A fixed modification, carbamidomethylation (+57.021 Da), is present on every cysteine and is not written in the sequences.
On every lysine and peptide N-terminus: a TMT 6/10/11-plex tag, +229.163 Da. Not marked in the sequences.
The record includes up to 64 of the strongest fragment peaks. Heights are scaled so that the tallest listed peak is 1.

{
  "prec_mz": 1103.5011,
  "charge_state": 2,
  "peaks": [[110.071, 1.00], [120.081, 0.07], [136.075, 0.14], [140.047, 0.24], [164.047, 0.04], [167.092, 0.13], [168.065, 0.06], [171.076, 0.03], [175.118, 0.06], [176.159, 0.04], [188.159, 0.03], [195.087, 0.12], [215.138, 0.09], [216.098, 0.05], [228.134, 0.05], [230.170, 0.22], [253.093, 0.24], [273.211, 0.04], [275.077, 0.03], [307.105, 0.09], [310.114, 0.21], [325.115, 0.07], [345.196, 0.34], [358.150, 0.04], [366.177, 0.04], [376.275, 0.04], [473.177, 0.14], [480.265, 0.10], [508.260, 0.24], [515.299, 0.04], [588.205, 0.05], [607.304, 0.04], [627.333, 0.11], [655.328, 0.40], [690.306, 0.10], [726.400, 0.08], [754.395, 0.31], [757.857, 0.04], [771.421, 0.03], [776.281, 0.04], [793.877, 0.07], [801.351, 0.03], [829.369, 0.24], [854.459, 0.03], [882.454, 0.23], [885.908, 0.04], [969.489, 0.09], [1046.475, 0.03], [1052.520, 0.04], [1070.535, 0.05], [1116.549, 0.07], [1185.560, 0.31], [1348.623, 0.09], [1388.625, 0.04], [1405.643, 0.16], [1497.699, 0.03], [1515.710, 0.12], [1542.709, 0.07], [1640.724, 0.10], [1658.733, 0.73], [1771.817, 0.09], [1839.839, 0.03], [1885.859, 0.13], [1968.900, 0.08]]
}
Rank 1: DYFVQSTDYGHDLNTAM
Confidence: high, 99%
Chemical formula: C94[13C]4H141N22[15N]O33S; Precursor mass error: -0.5 ppm; Protein: Spectrin beta chain (NEMVEDRAFT_v1g165235, A7S1C0); Position in protein: 631-647; Protein's organism: Nematostella vectensis; Precursor neutral mass: 2204.988 Da; Residues whose order the peaks leave open: N14-M17
Identified fragments:
* 110.071 = Imm-H
* 120.081 = Imm-F
* 136.075 = Imm-Y
* 167.092 = int GH-CO
* 195.087 = int GH
* 216.098 = int QS
* 228.134 = int VQ
* 230.170 = cleaved tag
* 253.093 = int HD
* 310.114 = int GHD
* 345.196 = b1
* 358.150 = int YGH
* 366.177 = int HDL
* 473.177 = int DYGH
* 480.265 = a2
* 508.260 = b2
* 627.333 = a3
* 655.328 = b3
* 726.400 = a4
* 754.395 = b4
* 801.351 = y7
* 829.369 = b12²⁺
* 854.459 = a5
* 882.454 = b5
* 885.908 = b13²⁺
* 969.489 = b6
* 1052.520 = b7-H2O
* 1070.535 = b7
* 1185.560 = b8
* 1348.623 = b9
* 1388.625 = b10-NH3
* 1405.643 = b10
* 1542.709 = b11

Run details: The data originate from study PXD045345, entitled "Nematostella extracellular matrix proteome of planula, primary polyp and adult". Sample origin: Nematostella vectensis. Sample details: material: decellularized mesoglea (extracellular matrix). The proteins underwent trypsin digestion. The mass spectrometer was Q Exactive.